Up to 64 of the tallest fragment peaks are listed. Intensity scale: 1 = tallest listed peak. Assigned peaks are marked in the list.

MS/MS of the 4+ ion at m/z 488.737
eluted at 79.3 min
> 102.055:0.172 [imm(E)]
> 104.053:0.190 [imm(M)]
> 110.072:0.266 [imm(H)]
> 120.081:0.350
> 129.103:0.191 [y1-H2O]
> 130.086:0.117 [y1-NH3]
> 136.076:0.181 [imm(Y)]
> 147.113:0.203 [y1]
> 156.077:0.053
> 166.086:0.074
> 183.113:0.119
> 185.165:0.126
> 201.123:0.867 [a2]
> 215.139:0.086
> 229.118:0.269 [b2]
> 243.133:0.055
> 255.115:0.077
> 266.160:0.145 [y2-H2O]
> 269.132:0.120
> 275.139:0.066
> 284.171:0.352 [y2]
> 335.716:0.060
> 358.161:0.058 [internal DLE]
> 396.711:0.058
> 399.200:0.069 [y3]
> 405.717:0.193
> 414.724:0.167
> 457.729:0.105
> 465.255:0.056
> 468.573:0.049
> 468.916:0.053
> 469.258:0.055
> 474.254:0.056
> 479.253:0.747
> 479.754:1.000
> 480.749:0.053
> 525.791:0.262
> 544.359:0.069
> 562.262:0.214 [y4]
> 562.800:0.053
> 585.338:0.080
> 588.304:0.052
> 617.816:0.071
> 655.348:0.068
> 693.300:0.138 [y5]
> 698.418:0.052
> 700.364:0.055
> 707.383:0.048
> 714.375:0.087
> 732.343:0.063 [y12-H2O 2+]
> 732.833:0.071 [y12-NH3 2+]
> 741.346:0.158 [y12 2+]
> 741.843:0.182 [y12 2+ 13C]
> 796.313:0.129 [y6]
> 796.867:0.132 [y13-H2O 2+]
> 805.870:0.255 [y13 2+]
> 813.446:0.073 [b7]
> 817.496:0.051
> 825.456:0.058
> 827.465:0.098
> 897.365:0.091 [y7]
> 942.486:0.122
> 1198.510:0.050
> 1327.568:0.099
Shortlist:
1. IDLEVRSLETCMYDHK, 99%
PTMs: none | Elemental formula: C83H134N22O28S2 | Calculated monoisotopic mass: 1950.9179 Da | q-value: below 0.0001 | From protein: Cytoplasmic dynein 1 heavy chain 1 (Dync1h1, Q9JHU4) | Observed mass: 1950.919 Da | Residues the ladder does not order: I1-D2, V5-S7, L8-E9

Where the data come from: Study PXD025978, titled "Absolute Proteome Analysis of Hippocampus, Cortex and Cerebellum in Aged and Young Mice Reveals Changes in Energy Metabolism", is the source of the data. Material from Mus musculus was analysed. Recorded for this sample: strain: C57BL/10J; extract: SDS lysate, MED FASP LysC and trypsin digest. The digest was prepared with trypsin. Acquisition details: instrument Q Exactive HF, fragmentation HCD.